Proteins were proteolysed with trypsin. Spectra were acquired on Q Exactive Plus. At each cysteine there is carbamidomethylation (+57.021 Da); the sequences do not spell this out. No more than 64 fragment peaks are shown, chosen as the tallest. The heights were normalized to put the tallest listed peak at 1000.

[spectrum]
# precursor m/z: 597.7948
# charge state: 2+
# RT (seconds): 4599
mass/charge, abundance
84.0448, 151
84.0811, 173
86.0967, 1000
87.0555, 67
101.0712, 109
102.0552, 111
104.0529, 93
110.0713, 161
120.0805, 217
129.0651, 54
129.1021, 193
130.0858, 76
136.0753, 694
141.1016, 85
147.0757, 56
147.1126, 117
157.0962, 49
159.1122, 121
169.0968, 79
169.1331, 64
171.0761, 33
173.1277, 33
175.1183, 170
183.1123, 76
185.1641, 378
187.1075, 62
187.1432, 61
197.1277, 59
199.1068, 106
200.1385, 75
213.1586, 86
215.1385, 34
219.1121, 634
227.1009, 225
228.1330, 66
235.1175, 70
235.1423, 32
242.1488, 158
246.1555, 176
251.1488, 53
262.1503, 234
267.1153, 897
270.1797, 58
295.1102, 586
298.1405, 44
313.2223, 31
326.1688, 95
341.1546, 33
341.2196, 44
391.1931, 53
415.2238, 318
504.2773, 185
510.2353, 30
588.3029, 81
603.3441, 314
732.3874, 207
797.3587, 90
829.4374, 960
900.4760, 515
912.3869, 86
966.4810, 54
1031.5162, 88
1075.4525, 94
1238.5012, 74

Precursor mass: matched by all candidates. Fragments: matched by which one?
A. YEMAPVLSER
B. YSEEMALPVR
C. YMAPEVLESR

C = YMAPEVLESR. Totals of matched b and y ions: 5 for A, 2 for B and 11 for C.

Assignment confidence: firm
Assignments: immonium E-H2O = 84.0448, immonium L/I = 86.0967, immonium E = 102.0552, immonium M = 104.0529, immonium Y = 136.0753, int. AP-CO = 141.1016, int. AP = 169.0968, y1 = 175.1183, int. VL-CO = 185.1641, int. PE-CO = 199.1068, int. VL = 213.1586, int. PE = 227.1009, y2 = 262.1503, a2 = 267.1153, b2 = 295.1102, int. APE = 298.1405, int. PEV = 326.1688, y3 = 391.1931, y7++ = 415.2238, y4 = 504.2773, y5 = 603.3441, y6 = 732.3874, y7 = 829.4374, y8 = 900.4760, y9 = 1031.5162